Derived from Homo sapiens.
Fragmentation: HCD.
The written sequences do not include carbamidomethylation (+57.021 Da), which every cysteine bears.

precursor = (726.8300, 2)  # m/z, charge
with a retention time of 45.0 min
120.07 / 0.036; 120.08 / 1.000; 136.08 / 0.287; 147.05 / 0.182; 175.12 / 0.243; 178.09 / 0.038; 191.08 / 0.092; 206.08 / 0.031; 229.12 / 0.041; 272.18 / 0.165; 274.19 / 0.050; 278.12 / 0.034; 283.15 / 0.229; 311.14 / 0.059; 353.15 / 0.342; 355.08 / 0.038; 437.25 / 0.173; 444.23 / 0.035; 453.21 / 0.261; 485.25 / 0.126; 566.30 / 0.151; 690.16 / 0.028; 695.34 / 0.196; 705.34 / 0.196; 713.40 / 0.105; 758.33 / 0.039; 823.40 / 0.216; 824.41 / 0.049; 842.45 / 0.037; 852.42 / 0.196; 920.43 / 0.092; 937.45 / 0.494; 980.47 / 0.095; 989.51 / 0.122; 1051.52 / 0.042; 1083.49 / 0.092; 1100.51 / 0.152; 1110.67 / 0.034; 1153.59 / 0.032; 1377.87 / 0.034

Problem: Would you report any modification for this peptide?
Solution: Yes. The peptide carries the following: acetylation on the N-terminus.

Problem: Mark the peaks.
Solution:
mz,ion
120.08,F immonium
136.08,Y immonium
175.12,y1
178.09,a1
206.08,b1
274.19,y2
283.15,FY-CO internal
311.14,FY internal
353.15,b2
437.25,y3
566.30,y4
695.34,y5
758.33,b5
823.40,y6
920.43,y7-NH3
937.45,y7
1083.49,y8-NH3
1100.51,y8

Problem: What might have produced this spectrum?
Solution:
1) (+42.01)-YFYNQEEYVR [0.99]

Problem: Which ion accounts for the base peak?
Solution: The ion F immonium accounts for m/z 120.08: the immonium ion of phenylalanine.

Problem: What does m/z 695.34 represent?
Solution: The m/z 695.34 peak is y5, meaning the last 5 residues (EEYVR), charge 1+.

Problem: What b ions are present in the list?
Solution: b1, b2 and b5.